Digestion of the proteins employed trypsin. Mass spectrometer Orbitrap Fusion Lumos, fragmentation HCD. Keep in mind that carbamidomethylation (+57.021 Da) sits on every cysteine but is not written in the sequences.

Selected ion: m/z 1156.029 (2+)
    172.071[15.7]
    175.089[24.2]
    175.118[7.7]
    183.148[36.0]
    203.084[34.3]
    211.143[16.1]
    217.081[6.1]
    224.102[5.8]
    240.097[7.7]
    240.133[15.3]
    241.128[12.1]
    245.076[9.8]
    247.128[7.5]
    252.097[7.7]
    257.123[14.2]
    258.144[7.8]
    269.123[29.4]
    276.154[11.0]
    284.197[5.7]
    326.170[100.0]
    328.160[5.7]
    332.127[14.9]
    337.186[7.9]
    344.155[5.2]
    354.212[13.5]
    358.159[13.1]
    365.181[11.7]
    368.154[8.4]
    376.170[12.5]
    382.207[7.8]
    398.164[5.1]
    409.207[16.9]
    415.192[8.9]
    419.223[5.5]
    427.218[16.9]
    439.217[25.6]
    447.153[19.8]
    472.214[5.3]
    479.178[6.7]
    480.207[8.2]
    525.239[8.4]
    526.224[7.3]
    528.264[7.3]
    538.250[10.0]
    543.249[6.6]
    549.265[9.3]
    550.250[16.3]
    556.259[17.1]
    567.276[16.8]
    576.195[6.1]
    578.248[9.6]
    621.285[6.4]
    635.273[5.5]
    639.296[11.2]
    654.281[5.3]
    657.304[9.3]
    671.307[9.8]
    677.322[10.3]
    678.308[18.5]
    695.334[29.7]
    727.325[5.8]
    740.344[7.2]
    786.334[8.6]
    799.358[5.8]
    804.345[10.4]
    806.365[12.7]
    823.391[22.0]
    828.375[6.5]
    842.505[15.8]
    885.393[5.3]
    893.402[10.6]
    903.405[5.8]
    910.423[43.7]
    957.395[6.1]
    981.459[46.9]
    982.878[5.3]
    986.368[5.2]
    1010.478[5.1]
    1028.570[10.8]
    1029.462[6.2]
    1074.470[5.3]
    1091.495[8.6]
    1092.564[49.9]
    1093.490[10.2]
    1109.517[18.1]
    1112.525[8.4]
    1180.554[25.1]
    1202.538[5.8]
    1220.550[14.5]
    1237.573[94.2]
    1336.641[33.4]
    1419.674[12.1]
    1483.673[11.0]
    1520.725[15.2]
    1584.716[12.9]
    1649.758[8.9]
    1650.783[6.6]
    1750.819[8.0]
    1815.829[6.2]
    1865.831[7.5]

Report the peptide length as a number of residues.
It has 21 residues.

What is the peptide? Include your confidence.
GNPLDTETM[+15.9949]VGAQASQQQYEK [secure, 99%]

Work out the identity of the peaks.
internal PLD 326.170
y11 1237.573
y8 981.459
y7 910.423
internal PL-CO 183.148
y12 1336.641
y5 695.334
b3 269.123
y3 439.217
y10 1180.554
y6 823.391
y5-NH3 678.308
y9 1109.517
internal PLDTE 556.259
internal PLDT 427.218
y4 567.276
y4-NH3 550.250
internal PL 211.143
b2 172.071
y14-CH4SO 1520.725
y11-NH3 1220.550
internal QQ 257.123
a4 354.212
y14 1584.716
y6-NH3 806.365
y13-CH4SO 1419.674
a3 241.128
b4-NH3 365.181
y2 276.154
y13 1483.673
y7-NH3 893.402
y5-H2O 677.322
internal PLDTET 657.304
y4-H2O 549.265
internal QASQ 415.192
b5-NH3 480.207
y16-CH4SO 1750.819
y2-H2O 258.144
b4 382.207
b3-NH3 252.097
y17-CH4SO 1865.831
internal TETM[+15.9949] 479.178
b8 828.375
b9-H2O 957.395
internal DT 217.081
b7 727.325
b12 1202.538
internal GAQA 328.160
b10 1074.470
internal SQQQ 472.214
internal SQQ 344.155
b10-CH4SO 1010.478

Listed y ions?
y2, y3, y4, y5, y6, y7, y8, y9, y10, y11, y12, y13 and y14.

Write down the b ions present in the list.
b2, b3, b4, b7, b8, b10 and b12.

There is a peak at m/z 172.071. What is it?
For m/z 172.071, the assignment is b2: the first 2 residues (GN), charge 1+.